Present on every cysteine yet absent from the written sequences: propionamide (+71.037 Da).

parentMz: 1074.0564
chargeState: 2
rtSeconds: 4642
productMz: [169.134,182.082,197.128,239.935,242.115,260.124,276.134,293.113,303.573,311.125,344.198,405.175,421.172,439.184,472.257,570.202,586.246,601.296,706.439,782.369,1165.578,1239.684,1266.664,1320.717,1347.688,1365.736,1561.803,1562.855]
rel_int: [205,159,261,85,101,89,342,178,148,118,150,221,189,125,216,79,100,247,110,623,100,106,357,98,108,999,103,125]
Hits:
#1 LSSVLLNSHTDVVPVFQEY, 90%
Modified residues: none
Formula: C98H151N23O31
Monoisotopic mass: 2146.0946 Da
Precursor error: +1.7 ppm
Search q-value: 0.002
From protein: N-acyl-aliphatic-L-amino acid amidohydrolase (ACY1, F6REA4)
Location: 72-90
Species: Bos taurus
Specificity: one end was not made by the enzyme
Order taken from the database: L1-V12, P14-V15
Interpreted peaks: 182.082: y1 +Y, 311.125: y2 +E, 439.184: y3 +Q, 586.246: y4 +F, 782.369: y6 +PV, 1266.664: b12, 1365.736: b13 +V, 293.113: y2-H2O, 421.172: y3-H2O, 169.134: int(VP-CO), 197.128: int(VP), 276.134: int(FQ), 344.198: int(PVF), 405.175: int(FQE), 472.257: int(PVFQ), 601.296: int(PVFQE)

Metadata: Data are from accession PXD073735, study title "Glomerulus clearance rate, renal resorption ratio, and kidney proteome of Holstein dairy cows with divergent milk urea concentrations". Material from Bos taurus was analysed. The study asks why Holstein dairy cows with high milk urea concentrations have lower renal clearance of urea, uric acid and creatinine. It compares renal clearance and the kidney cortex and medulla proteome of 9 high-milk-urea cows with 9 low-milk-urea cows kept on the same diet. The sample: strain: German Holstein; material: kidney cortex and medulla; medium: total mixed ration, 15% crude protein. Enzymatic digestion was performed using trypsin. The peptides were measured on Q Exactive HF.